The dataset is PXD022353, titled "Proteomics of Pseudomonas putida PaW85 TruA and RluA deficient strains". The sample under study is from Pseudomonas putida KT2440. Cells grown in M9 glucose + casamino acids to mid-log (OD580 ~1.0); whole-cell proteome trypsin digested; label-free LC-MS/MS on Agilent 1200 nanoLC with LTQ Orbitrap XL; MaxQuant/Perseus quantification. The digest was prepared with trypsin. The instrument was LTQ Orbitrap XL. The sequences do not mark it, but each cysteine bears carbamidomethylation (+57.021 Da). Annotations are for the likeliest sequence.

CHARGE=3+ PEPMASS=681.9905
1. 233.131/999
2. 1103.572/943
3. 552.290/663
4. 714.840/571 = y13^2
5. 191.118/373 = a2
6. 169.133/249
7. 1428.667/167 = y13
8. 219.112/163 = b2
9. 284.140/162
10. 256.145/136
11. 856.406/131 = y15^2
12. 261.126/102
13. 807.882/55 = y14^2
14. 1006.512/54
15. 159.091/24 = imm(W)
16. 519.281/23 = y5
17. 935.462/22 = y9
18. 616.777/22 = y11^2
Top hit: AFNPWPVCHTSLDGESVK
How sure: 75%
Other possibilities: AFNPWPVCHSTLDGESVK (10%)
More than one peptide fits the precursor and some of the fragments.
Neutral mass: 2042.950 Da